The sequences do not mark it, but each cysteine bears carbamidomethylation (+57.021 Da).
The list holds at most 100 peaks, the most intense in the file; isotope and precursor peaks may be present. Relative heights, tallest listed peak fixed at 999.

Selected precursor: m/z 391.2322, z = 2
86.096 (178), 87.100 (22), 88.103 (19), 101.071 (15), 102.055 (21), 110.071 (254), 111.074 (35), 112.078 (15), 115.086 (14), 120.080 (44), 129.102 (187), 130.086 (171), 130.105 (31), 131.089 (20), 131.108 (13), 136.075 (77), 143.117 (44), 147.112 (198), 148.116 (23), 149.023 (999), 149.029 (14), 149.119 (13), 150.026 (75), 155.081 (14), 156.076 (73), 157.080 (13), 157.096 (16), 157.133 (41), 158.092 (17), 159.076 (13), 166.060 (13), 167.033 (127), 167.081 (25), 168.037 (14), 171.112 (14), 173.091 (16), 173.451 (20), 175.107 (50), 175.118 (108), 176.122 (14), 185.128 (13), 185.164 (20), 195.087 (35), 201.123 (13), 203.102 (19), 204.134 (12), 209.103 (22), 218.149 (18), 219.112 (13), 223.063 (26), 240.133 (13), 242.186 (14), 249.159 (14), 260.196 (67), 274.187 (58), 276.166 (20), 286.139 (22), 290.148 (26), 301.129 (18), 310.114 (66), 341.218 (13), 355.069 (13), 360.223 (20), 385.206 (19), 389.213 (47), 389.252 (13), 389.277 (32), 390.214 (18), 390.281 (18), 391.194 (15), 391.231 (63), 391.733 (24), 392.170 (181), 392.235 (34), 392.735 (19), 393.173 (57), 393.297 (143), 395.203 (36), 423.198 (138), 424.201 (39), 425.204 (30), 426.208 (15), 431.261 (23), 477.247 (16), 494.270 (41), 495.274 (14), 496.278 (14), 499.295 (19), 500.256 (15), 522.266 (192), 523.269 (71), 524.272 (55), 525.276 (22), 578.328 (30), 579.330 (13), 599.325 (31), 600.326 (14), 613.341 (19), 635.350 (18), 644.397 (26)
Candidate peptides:
1. HGDIVIK (0.99)
Modifications: none
Molecular formula: C35H60N10O10
Matched intensity: 39%
Cleavages seen: 6 of 6
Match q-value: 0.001
Specificity: one end was not made by the enzyme
Order not shown by the fragments: none
Peak annotations: y1 = 147.112, y2 = 260.196, y6 = 644.397, b2 = 195.087, b3 = 310.114, b4 = 423.198, b5 = 522.266, b6 = 635.350, y1-H2O = 129.102, y1-NH3 = 130.086, y2-H2O = 242.186, a4 = 395.203, a5 = 494.270, precursor^2 = 391.231, internal GDI = 286.139, internal GDIV = 385.206, L/I immonium = 86.096, H immonium = 110.071, L/I immonium 13C = 87.100, H immonium 13C = 111.074, y1-H2O 13C = 130.105, y1-NH3 13C = 131.089, y1 13C = 148.116, precursor^2 13C = 391.733, b4 13C = 424.201, a5 13C = 495.274, b5 13C = 523.269

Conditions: Sample: Escherichia coli. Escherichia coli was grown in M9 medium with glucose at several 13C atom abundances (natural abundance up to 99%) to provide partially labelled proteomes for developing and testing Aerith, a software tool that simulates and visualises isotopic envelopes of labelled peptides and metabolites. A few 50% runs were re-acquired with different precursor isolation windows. Experimental condition: material: cells; medium: M9 minimal medium with glucose; extract: TCA-acetone protein extract, FASP tryptic digest; treatment: 13C-glucose labelling; dose: 5% 13C atom abundance. Enzyme: trypsin. Data were collected with HCD fragmentation on Orbitrap Fusion.